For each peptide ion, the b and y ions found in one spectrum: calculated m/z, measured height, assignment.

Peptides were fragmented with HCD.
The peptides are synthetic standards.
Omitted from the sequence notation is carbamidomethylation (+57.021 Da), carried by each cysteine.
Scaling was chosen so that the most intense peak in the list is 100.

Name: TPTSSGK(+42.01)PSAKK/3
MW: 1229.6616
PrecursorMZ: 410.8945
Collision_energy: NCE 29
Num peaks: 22
147.113 17 y1
199.108 19 b2
265.668 21 y5^2
275.208 8 y2
300.155 5 b3
346.245 6 y3
350.721 1 y6^2
379.232 5 y7^2
387.187 7 b4
422.748 11 y8^2
433.277 16 y4
466.264 12 y9^2
516.788 14 y10^2
530.330 100 y5
531.241 3 b6
565.314 14 y11^2
700.435 1 y6
701.346 2 b7
757.457 9 y7
844.489 9 y8
931.521 4 y9
1032.568 1 y10

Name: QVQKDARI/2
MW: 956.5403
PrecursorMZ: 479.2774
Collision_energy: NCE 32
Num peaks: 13
228.134 17 b2
288.203 7 y2
301.685 3 y5^2
356.193 5 b3
359.240 100 y3
365.714 4 y6^2
413.730 45 b7^2
415.248 5 y7^2
474.267 52 y4
599.315 14 b5
602.362 52 y5
730.421 95 y6
829.489 9 y7

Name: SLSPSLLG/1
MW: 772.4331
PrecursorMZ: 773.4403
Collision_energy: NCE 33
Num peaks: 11
189.123 8 y2
201.123 36 b2
288.155 31 b3
302.207 11 y3
385.208 37 b4
389.239 3 y4
472.240 18 b5
486.292 100 y5
573.324 17 y6
585.324 27 b6
698.408 11 b7